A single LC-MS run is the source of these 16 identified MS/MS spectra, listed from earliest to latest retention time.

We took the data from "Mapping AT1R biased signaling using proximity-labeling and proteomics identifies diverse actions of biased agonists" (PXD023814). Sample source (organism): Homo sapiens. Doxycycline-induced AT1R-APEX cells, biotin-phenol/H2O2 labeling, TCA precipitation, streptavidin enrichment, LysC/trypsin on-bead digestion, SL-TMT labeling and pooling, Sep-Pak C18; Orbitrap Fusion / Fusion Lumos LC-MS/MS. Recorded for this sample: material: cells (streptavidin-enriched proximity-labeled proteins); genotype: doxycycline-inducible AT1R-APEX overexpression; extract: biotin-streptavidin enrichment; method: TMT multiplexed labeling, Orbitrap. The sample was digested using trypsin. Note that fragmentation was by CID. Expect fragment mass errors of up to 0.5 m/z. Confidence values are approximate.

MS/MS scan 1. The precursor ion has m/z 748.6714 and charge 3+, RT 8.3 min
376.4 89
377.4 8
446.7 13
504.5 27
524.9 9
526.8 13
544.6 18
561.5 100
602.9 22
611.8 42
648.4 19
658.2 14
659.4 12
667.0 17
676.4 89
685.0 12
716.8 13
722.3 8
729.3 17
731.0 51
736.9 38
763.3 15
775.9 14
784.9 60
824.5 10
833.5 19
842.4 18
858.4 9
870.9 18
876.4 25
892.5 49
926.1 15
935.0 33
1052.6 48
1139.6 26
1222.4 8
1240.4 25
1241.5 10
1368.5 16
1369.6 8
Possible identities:
1. (+229.16)-SDSEDEC(+57.02)STQEADGQK(+229.16), 0.99
Theoretical neutral mass: 2242.9901 Da | Matched intensity: 75% | Order not fixed by the main ion series: S1-E4, T9-Q10, E11-A12
Fragment ions:
376.4 89 y1
377.4 8 y1 iso1
446.7 13 ?
504.5 27 y2
524.9 9 ?
526.8 13 b7 2+
544.6 18 y8-H2O 2+ or y3-NH3
561.5 100 y3
602.9 22 ?
611.8 42 b9-H2O 2+
648.4 19 b4
658.2 14 ?
659.4 12 ?
667.0 17 ?
676.4 89 y4
685.0 12 b10 2+
716.8 13 ?
722.3 8 ?
729.3 17 ?
731.0 51 ?
736.9 38 ?
763.3 15 b5
775.9 14 b12-H2O 2+
784.9 60 b12 2+
824.5 10 ?
833.5 19 b13-H2O 2+
842.4 18 b13 2+
858.4 9 ?
870.9 18 b14 2+
876.4 25 y6
892.5 49 b6
926.1 15 b15-H2O 2+
935.0 33 b15 2+
1052.6 48 b7
1139.6 26 b8
1222.4 8 b9-H2O
1240.4 25 ?
1241.5 10 ?
1368.5 16 b10
1369.6 8 b10 iso1

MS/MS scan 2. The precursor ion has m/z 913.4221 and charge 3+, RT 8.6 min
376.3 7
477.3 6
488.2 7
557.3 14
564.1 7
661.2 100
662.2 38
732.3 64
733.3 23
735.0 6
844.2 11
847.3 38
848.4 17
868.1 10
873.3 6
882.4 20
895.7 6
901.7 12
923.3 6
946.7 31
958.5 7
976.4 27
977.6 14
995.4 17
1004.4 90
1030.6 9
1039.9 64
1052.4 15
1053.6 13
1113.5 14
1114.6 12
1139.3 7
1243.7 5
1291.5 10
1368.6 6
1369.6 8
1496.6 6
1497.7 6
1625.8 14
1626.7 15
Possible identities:
1. (+229.16)-EEC(+57.02)SSTESTQQEHEDAPSTK(+229.16), 0.99
Theoretical neutral mass: 2737.2390 Da | Matched intensity: 86% | From protein: Pleckstrin homology-like domain family B member 1 (PHLDB1, Q86UU1) | Protein positions: 689-708 | Order not fixed by the main ion series: E1-E2, C3-T6, T9-Q10
Fragment ions:
376.3 7 y1
477.3 6 y2
488.2 7 b2
557.3 14 y8 2+
564.1 7 y3
661.2 100 y4
662.2 38 y4 iso1
732.3 64 y5
733.3 23 y5 iso1
735.0 6 ?
844.2 11 y13 2+
847.3 38 y6
848.4 17 y6 iso1
868.1 10 ?
873.3 6 ?
882.4 20 ?
895.7 6 ?
901.7 12 ?
923.3 6 b6
946.7 31 b14 2+
958.5 7 y7-H2O
976.4 27 y7
977.6 14 y7 iso1
995.4 17 ?
1004.4 90 b15 2+
1030.6 9 b16-H2O 2+
1039.9 64 b16 2+
1052.4 15 b7
1053.6 13 ?
1113.5 14 y8
1114.6 12 y8 iso1
1139.3 7 b8
1243.7 5 ?
1291.5 10 ?
1368.6 6 b10
1369.6 8 ?
1496.6 6 b11
1497.7 6 b11 iso1
1625.8 14 b12
1626.7 15 b12 iso1

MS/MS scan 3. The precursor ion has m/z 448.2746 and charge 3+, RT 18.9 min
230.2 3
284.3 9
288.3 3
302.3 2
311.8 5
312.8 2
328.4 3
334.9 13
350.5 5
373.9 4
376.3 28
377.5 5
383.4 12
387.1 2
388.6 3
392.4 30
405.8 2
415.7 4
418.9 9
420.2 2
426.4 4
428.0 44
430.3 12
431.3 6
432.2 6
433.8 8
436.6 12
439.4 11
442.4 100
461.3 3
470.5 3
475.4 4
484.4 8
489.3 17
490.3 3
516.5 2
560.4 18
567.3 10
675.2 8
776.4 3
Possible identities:
1. (+229.16)-SLHTDALK(+229.16), 0.99
Theoretical neutral mass: 1341.8022 Da | Matched intensity: 76% | From protein: Inactive tyrosine-protein kinase PEAK1 (PEAK1, Q9H792) | Protein positions: 1292-1299 | Order not fixed by the main ion series: S1-L2
Fragment ions:
230.2 3 ?
284.3 9 b3 2+
288.3 3 ?
302.3 2 ?
311.8 5 ?
312.8 2 ?
328.4 3 ?
334.9 13 b4 2+
350.5 5 ?
373.9 4 ?
376.3 28 y1
377.5 5 ?
383.4 12 b5-H2O 2+
387.1 2 ?
388.6 3 y5 2+
392.4 30 b5 2+
405.8 2 ?
415.7 4 ?
418.9 9 b6-H2O 2+
420.2 2 ?
426.4 4 ?
428.0 44 b6 2+
430.3 12 b2
431.3 6 ?
432.2 6 ?
433.8 8 ?
436.6 12 ?
439.4 11 ?
442.4 100 p-H2O 3+
461.3 3 ?
470.5 3 ?
475.4 4 ?
484.4 8 b7 2+
489.3 17 y2
490.3 3 y2 iso1
516.5 2 ?
560.4 18 y3
567.3 10 b3
675.2 8 y4
776.4 3 y5

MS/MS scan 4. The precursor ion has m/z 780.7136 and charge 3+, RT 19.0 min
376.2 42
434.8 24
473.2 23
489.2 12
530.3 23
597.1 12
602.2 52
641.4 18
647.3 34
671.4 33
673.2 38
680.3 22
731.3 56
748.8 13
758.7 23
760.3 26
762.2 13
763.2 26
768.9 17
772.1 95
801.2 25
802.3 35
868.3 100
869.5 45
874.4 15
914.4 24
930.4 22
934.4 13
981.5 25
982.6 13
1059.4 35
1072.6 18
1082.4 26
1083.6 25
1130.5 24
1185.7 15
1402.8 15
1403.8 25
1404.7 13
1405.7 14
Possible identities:
1. (+229.16)-DQEAEQEAQTIHEENIAR, 0.99
Theoretical neutral mass: 2339.1192 Da | Matched intensity: 56% | From protein: RNA polymerase II-associated protein 1 (RPAP1, Q9BWH6) | Protein positions: 217-234 | Order not fixed by the main ion series: D1-A4, E13-R18
Fragment ions:
376.2 42 ?
434.8 24 y7 2+
473.2 23 y4 or b2
489.2 12 ?
530.3 23 b7 2+
597.1 12 ?
602.2 52 y5 or b3
641.4 18 y11 2+
647.3 34 ?
671.4 33 b10-H2O 2+
673.2 38 b4
680.3 22 b10 2+
731.3 56 y6
748.8 13 ?
758.7 23 ?
760.3 26 ?
762.2 13 ?
763.2 26 ?
768.9 17 ?
772.1 95 ?
801.2 25 ?
802.3 35 b5
868.3 100 y7
869.5 45 y15 2+ or b13 2+
874.4 15 ?
914.4 24 ?
930.4 22 b6
934.4 13 y16 2+ or b14 2+
981.5 25 y8
982.6 13 y8 iso1
1059.4 35 b7
1072.6 18 ?
1082.4 26 y9
1083.6 25 ?
1130.5 24 b8
1185.7 15 ?
1402.8 15 ?
1403.8 25 ?
1404.7 13 ?
1405.7 14 ?

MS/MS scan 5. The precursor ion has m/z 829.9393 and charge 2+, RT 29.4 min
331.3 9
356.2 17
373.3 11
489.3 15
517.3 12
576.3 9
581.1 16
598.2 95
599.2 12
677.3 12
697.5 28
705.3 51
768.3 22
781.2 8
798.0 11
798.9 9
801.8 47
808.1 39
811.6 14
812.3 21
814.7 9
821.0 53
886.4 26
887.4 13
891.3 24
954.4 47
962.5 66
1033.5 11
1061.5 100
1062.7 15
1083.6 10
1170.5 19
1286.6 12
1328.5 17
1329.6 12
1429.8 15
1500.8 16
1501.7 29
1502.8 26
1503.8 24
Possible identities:
1. (+229.16)-TGTSEWAVPQPTR, 0.99
Theoretical neutral mass: 1657.8627 Da | Matched intensity: 65% | From protein: Intersectin-2 (ITSN2, Q9NZM3) | Protein positions: 233-245 | Order not fixed by the main ion series: G2-T3, P9-Q10, P11-R13
Fragment ions:
331.3 9 b1
356.2 17 ?
373.3 11 y3
489.3 15 b3
517.3 12 ?
576.3 9 b4
581.1 16 y5-NH3
598.2 95 y5
599.2 12 y5 iso1
677.3 12 a5
697.5 28 y6
705.3 51 b5
768.3 22 y7
781.2 8 ?
798.0 11 ?
798.9 9 ?
801.8 47 ?
808.1 39 ?
811.6 14 ?
812.3 21 ?
814.7 9 ?
821.0 53 p-H2O 2+
886.4 26 ?
887.4 13 ?
891.3 24 b6
954.4 47 y8
962.5 66 b7
1033.5 11 ?
1061.5 100 b8
1062.7 15 b8 iso1
1083.6 10 y9
1170.5 19 y10
1286.6 12 b10
1328.5 17 y12
1329.6 12 y12 iso1
1429.8 15 ?
1500.8 16 ?
1501.7 29 ?
1502.8 26 ?
1503.8 24 ?

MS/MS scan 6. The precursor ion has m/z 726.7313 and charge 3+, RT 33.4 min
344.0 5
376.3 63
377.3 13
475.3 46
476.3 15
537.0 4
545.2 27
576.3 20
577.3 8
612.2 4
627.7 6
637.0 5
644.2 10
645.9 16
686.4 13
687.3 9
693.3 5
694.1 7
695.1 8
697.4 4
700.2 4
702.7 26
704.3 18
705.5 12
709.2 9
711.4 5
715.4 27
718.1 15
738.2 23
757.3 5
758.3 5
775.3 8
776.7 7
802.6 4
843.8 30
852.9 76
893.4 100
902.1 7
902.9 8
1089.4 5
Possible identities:
1. (+229.16)-GQGTASSGNVSDLAQTVK(+229.16), 0.90
Theoretical neutral mass: 2177.1694 Da | Matched intensity: 81% | From protein: Adenylate cyclase type 9 (ADCY9, O60503) | Protein positions: 605-622 | Order not fixed by the main ion series: G1-A5, S6-D12
Fragment ions:
344.0 5 ?
376.3 63 y1
377.3 13 y1 iso1
475.3 46 y2
476.3 15 y2 iso1
537.0 4 ?
545.2 27 b10 2+ or a4
576.3 20 y3
577.3 8 y3 iso1
612.2 4 ?
627.7 6 ?
637.0 5 ?
644.2 10 b5
645.9 16 b12 2+
686.4 13 y4-H2O
687.3 9 ?
693.3 5 b13-H2O 2+
694.1 7 ?
695.1 8 ?
697.4 4 ?
700.2 4 ?
702.7 26 b13 2+
704.3 18 y4
705.5 12 ?
709.2 9 ?
711.4 5 ?
715.4 27 y12-H2O 2+
718.1 15 ?
738.2 23 b14 2+
757.3 5 y5-H2O
758.3 5 ?
775.3 8 y5
776.7 7 ?
802.6 4 ?
843.8 30 b16-H2O 2+
852.9 76 b16 2+
893.4 100 b17-H2O 2+
902.1 7 b17 2+
902.9 8 ?
1089.4 5 ?

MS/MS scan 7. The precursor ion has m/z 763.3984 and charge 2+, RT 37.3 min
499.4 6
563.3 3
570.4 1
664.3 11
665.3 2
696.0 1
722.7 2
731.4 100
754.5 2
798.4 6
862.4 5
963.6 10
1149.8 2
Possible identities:
1. (+229.16)-M(+15.99)ADALDNYVIR, 0.90
Theoretical neutral mass: 1524.7809 Da | Matched intensity: 20% | From protein: Propionyl-CoA carboxylase alpha chain, mitochondrial (PCCA, P05165) | Protein positions: 466-476 | Order not fixed by the main ion series: M1-D3, A4-D6, N7-R11
Fragment ions:
499.4 6 ?
563.3 3 b3
570.4 1 ?
664.3 11 y5
665.3 2 y5 iso1
696.0 1 ?
722.7 2 ?
731.4 100 ?
754.5 2 ?
798.4 6 ?
862.4 5 b6
963.6 10 y8
1149.8 2 ?

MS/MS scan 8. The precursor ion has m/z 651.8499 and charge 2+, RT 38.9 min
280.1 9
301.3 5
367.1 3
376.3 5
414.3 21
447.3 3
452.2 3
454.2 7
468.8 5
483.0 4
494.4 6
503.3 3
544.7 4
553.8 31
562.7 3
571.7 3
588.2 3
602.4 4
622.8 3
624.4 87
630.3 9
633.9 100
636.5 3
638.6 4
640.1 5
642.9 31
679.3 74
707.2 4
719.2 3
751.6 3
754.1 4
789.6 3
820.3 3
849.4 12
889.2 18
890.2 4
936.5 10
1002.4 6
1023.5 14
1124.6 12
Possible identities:
1. (+229.16)-ALPLPQSSTC(+57.02), 0.99
Theoretical neutral mass: 1301.6852 Da | Matched intensity: 59% | From protein: Insulin-like growth factor 1 receptor (IGF1R, P08069) | Protein positions: 1358-1367 | Order not fixed by the main ion series: P3-L4, P5-Q6
Fragment ions:
280.1 9 y2
301.3 5 b1
367.1 3 y3
376.3 5 ?
414.3 21 b2
447.3 3 ?
452.2 3 ?
454.2 7 y4
468.8 5 ?
483.0 4 ?
494.4 6 ?
503.3 3 ?
544.7 4 ?
553.8 31 ?
562.7 3 ?
571.7 3 ?
588.2 3 ?
602.4 4 ?
622.8 3 ?
624.4 87 b4
630.3 9 ?
633.9 100 ?
636.5 3 ?
638.6 4 ?
640.1 5 ?
642.9 31 p-H2O 2+
679.3 74 y6
707.2 4 ?
719.2 3 ?
751.6 3 ?
754.1 4 ?
789.6 3 ?
820.3 3 ?
849.4 12 b6
889.2 18 y8
890.2 4 y8 iso1
936.5 10 b7
1002.4 6 y9
1023.5 14 b8
1124.6 12 b9

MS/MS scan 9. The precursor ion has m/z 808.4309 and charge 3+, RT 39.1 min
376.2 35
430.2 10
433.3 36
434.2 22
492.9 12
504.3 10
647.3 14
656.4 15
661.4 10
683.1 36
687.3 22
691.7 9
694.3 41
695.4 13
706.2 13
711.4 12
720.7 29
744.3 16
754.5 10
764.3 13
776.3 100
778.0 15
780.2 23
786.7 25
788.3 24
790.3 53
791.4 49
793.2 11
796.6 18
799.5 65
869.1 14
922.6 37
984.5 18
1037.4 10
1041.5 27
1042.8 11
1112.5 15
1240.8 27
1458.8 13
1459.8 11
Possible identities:
1. (+229.16)-LSPGSGGPEAQTAGPVTPASISGR, 0.90
Theoretical neutral mass: 2422.2655 Da | Matched intensity: 27% | From protein: Pericentrin (PCNT, O95613) | Protein positions: 2351-2374 | Order not fixed by the main ion series: L1-S2, P3-T12, P15-V16, P18-R24
Fragment ions:
376.2 35 ?
430.2 10 b2
433.3 36 ?
434.2 22 ?
492.9 12 y10 2+
504.3 10 ?
647.3 14 b12-H2O 2+
656.4 15 b12 2+
661.4 10 ?
683.1 36 b13-H2O 2+
687.3 22 y7
691.7 9 b13 2+
694.3 41 ?
695.4 13 ?
706.2 13 ?
711.4 12 b14-H2O 2+
720.7 29 b14 2+
744.3 16 ?
754.5 10 ?
764.3 13 ?
776.3 100 ?
778.0 15 ?
780.2 23 ?
786.7 25 ?
788.3 24 y8
790.3 53 ?
791.4 49 ?
793.2 11 ?
796.6 18 ?
799.5 65 ?
869.1 14 b17 2+
922.6 37 ?
984.5 18 y10
1037.4 10 ?
1041.5 27 y11
1042.8 11 ?
1112.5 15 y12
1240.8 27 ?
1458.8 13 ?
1459.8 11 ?

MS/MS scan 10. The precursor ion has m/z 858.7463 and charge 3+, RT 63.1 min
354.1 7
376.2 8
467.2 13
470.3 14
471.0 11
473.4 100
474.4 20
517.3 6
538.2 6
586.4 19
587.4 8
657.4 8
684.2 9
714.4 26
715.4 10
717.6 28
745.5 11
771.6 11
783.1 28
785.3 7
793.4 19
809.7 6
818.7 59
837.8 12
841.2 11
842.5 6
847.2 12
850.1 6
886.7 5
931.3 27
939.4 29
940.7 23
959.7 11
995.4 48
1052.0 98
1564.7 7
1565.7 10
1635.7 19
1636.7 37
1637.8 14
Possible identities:
1. (+229.16)-DNDSESDYMFMAPGAGAIPK(+229.16), 0.90
Theoretical neutral mass: 2573.2184 Da | Matched intensity: 53% | From protein: Insulin receptor substrate 4 (IRS4, O14654) | Protein positions: 772-791 | Order not fixed by the main ion series: D1-F10, P13-G14
Fragment ions:
354.1 7 ?
376.2 8 y1
467.2 13 ?
470.3 14 y8 2+
471.0 11 ?
473.4 100 y2
474.4 20 y2 iso1
517.3 6 ?
538.2 6 ?
586.4 19 y3
587.4 8 y3 iso1
657.4 8 y4
684.2 9 ?
714.4 26 y5
715.4 10 y5 iso1
717.6 28 b10 2+
745.5 11 ?
771.6 11 ?
783.1 28 b11 2+ or y13-H2O 2+
785.3 7 y6
793.4 19 ?
809.7 6 ?
818.7 59 b12 2+
837.8 12 ?
841.2 11 ?
842.5 6 ?
847.2 12 ?
850.1 6 ?
886.7 5 ?
931.3 27 b15 2+
939.4 29 y8
940.7 23 ?
959.7 11 b16 2+
995.4 48 ?
1052.0 98 ?
1564.7 7 b11
1565.7 10 ?
1635.7 19 b12
1636.7 37 ?
1637.8 14 ?

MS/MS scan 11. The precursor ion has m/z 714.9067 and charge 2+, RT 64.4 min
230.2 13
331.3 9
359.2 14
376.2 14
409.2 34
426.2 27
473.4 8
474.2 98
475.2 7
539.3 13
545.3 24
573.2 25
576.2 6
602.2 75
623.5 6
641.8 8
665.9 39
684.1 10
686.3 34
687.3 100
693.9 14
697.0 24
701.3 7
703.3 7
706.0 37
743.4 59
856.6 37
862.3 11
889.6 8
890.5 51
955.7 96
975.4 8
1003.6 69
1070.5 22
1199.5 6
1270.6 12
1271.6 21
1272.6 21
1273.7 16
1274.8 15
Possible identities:
1. (+229.16)-EDVLGFLPGPR, 0.99
Theoretical neutral mass: 1427.7976 Da | Matched intensity: 59% | From protein: Paralemmin-3 (PALM3, A6NDB9) | Protein positions: 161-171 | Order not fixed by the main ion series: G5-F6, P8-R11
Fragment ions:
230.2 13 ?
331.3 9 a1
359.2 14 b1
376.2 14 ?
409.2 34 y4-NH3
426.2 27 y4
473.4 8 ?
474.2 98 b2
475.2 7 b2 iso1
539.3 13 y5
545.3 24 a3
573.2 25 b3
576.2 6 ?
602.2 75 ?
623.5 6 ?
641.8 8 ?
665.9 39 ?
684.1 10 ?
686.3 34 y6 or b4
687.3 100 ?
693.9 14 ?
697.0 24 ?
701.3 7 ?
703.3 7 ?
706.0 37 p-H2O 2+
743.4 59 y7
856.6 37 y8
862.3 11 ?
889.6 8 ?
890.5 51 b6
955.7 96 y9
975.4 8 ?
1003.6 69 b7
1070.5 22 y10
1199.5 6 ?
1270.6 12 ?
1271.6 21 ?
1272.6 21 ?
1273.7 16 ?
1274.8 15 ?

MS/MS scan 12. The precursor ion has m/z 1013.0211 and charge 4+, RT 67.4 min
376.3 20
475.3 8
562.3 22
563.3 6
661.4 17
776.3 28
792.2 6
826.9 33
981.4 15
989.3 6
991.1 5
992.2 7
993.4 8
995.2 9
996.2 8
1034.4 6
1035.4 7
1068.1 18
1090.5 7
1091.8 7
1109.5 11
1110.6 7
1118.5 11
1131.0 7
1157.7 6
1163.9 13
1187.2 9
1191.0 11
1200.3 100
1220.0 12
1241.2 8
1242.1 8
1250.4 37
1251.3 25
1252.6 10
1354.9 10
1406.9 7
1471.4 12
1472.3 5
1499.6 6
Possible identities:
1. (+229.16)-TGLVEPVNVVDNGDGTHTVTYTPSQEGPYMVSVK(+229.16), 0.90
Theoretical neutral mass: 4048.0505 Da | Matched intensity: 33% | From protein: Isoform 8 of Filamin-B (FLNB, O75369-8) | Protein positions: 1494-1527 | Order not fixed by the main ion series: T1-V10, D11-Y21, P23-E26, G27-M30
Fragment ions:
376.3 20 y1
475.3 8 y2
562.3 22 y3
563.3 6 y3 iso1
661.4 17 y4
776.3 28 ?
792.2 6 ?
826.9 33 y13 2+
981.4 15 ?
989.3 6 ?
991.1 5 ?
992.2 7 ?
993.4 8 ?
995.2 9 ?
996.2 8 ?
1034.4 6 ?
1035.4 7 y7-NH3
1068.1 18 ?
1090.5 7 ?
1091.8 7 ?
1109.5 11 y8
1110.6 7 ?
1118.5 11 ?
1131.0 7 ?
1157.7 6 ?
1163.9 13 ?
1187.2 9 ?
1191.0 11 b21-H2O 2+ or b21-NH3 2+
1200.3 100 ?
1220.0 12 ?
1241.2 8 b22-H2O 2+
1242.1 8 ?
1250.4 37 b22 2+
1251.3 25 ?
1252.6 10 ?
1354.9 10 ?
1406.9 7 y24 2+
1471.4 12 ?
1472.3 5 ?
1499.6 6 ?

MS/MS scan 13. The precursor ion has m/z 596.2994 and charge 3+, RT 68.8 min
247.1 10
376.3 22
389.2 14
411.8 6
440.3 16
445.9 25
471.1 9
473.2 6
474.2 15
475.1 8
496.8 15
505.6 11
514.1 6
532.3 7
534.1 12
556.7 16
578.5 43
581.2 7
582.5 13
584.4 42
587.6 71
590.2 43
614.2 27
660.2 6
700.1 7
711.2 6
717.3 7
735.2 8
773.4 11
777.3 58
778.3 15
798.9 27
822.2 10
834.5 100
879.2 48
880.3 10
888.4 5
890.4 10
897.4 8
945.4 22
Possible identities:
1. (+229.16)-AALEYLGSFDHYAT, 0.90
Theoretical neutral mass: 1785.8777 Da | Matched intensity: 62% | Order not fixed by the main ion series: A1-E4, S8-H11
Fragment ions:
247.1 10 ?
376.3 22 ?
389.2 14 ?
411.8 6 y7-H2O 2+
440.3 16 y8-H2O 2+
445.9 25 ?
471.1 9 ?
473.2 6 y4-H2O
474.2 15 b7 2+
475.1 8 ?
496.8 15 y9-H2O 2+
505.6 11 y9 2+
514.1 6 ?
532.3 7 ?
534.1 12 ?
556.7 16 ?
578.5 43 y10-H2O 2+
581.2 7 ?
582.5 13 b9-H2O 2+
584.4 42 ?
587.6 71 y10 2+
590.2 43 p-H2O 3+
614.2 27 b4
660.2 6 ?
700.1 7 ?
711.2 6 ?
717.3 7 b11 2+
735.2 8 y6-H2O or y13-H2O 2+
773.4 11 ?
777.3 58 b5
778.3 15 b5 iso1
798.9 27 b12 2+
822.2 10 ?
834.5 100 b13 2+
879.2 48 ?
880.3 10 ?
888.4 5 ?
890.4 10 b6
897.4 8 y8
945.4 22 ?

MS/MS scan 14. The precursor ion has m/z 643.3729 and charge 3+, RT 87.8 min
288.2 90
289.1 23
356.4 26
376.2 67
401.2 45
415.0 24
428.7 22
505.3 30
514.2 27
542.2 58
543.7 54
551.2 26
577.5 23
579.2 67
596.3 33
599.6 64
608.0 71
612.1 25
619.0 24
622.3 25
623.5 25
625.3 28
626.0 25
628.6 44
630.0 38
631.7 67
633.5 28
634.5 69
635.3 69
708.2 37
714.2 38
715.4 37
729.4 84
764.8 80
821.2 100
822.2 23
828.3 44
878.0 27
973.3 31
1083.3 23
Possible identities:
1. (+229.16)-QNGTVVGTDIAELLLR, 0.90
Theoretical neutral mass: 1927.0941 Da | Matched intensity: 40% | From protein: Protein transport protein Sec16A (SEC16A, O15027) | Protein positions: 1547-1562 | Order not fixed by the main ion series: Q1-V5, G7-I10, A11-E12, L15-R16
Fragment ions:
288.2 90 y2
289.1 23 ?
356.4 26 ?
376.2 67 ?
401.2 45 y3
415.0 24 ?
428.7 22 ?
505.3 30 ?
514.2 27 y4
542.2 58 ?
543.7 54 ?
551.2 26 b9 2+ or y10 2+
577.5 23 ?
579.2 67 ?
596.3 33 ?
599.6 64 ?
608.0 71 b10 2+
612.1 25 b4-H2O
619.0 24 ?
622.3 25 ?
623.5 25 ?
625.3 28 y5-H2O
626.0 25 ?
628.6 44 ?
630.0 38 ?
631.7 67 ?
633.5 28 ?
634.5 69 ?
635.3 69 ?
708.2 37 b12 2+
714.2 38 y6
715.4 37 ?
729.4 84 b5
764.8 80 b13 2+
821.2 100 b14 2+
822.2 23 ?
828.3 44 b6
878.0 27 ?
973.3 31 ?
1083.3 23 ?

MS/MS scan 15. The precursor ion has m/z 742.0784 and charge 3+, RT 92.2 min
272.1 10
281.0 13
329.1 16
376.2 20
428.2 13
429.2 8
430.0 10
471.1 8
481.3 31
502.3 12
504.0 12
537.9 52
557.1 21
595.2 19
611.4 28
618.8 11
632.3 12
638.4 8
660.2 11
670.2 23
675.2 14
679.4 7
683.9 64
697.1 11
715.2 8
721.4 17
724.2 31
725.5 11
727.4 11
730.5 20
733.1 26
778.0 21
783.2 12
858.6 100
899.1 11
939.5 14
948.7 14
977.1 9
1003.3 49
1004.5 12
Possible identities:
1. (+229.16)-ESWLLPGSNDLLLEVGPR, 0.90
Theoretical neutral mass: 2223.2102 Da | Matched intensity: 45% | From protein: Phosphoribosylformylglycinamidine synthase (PFAS, O15067) | Protein positions: 76-93 | Order not fixed by the main ion series: E1-W3, P6-L11, P17-R18
Fragment ions:
272.1 10 y2
281.0 13 ?
329.1 16 y3
376.2 20 ?
428.2 13 y4
429.2 8 ?
430.0 10 ?
471.1 8 ?
481.3 31 ?
502.3 12 ?
504.0 12 ?
537.9 52 ?
557.1 21 y5
595.2 19 ?
611.4 28 ?
618.8 11 ?
632.3 12 b3
638.4 8 ?
660.2 11 ?
670.2 23 y6
675.2 14 ?
679.4 7 ?
683.9 64 y13 2+
697.1 11 ?
715.2 8 ?
721.4 17 b11 2+
724.2 31 ?
725.5 11 ?
727.4 11 ?
730.5 20 ?
733.1 26 ?
778.0 21 b12 2+
783.2 12 y7
858.6 100 b5
899.1 11 b14 2+
939.5 14 b15-H2O 2+
948.7 14 b15 2+
977.1 9 b16 2+
1003.3 49 ?
1004.5 12 ?

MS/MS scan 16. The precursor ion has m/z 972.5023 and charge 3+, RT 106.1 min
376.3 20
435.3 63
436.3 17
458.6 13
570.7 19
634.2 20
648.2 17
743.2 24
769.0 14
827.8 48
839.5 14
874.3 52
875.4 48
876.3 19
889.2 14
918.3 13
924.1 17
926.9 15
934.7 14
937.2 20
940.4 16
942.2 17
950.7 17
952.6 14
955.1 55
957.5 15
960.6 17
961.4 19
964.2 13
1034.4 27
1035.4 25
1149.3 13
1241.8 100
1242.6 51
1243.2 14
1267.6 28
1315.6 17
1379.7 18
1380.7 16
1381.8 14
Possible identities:
1. (+229.16)-DLPTSPVDLVINC(+57.02)LDC(+57.02)PENVFLR, 0.90
Theoretical neutral mass: 2914.4772 Da | Matched intensity: 31% | From protein: Enhancer of mRNA-decapping protein 3 (EDC3, Q96F86) | Protein positions: 398-420 | Order not fixed by the main ion series: D1-S5, P6-I11, N12-C13, P17-E18, N19-V20, F21-R23
Fragment ions:
376.3 20 ?
435.3 63 y3
436.3 17 y3 iso1
458.6 13 ?
570.7 19 ?
634.2 20 ?
648.2 17 y5
743.2 24 b5
769.0 14 y12 2+
827.8 48 b13 2+
839.5 14 ?
874.3 52 y7
875.4 48 ?
876.3 19 ?
889.2 14 ?
918.3 13 ?
924.1 17 ?
926.9 15 ?
934.7 14 ?
937.2 20 ?
940.4 16 ?
942.2 17 ?
950.7 17 ?
952.6 14 ?
955.1 55 ?
957.5 15 ?
960.6 17 ?
961.4 19 ?
964.2 13 ?
1034.4 27 y8
1035.4 25 ?
1149.3 13 y9
1241.8 100 ?
1242.6 51 ?
1243.2 14 ?
1267.6 28 ?
1315.6 17 ?
1379.7 18 b11
1380.7 16 b11 iso1
1381.8 14 ?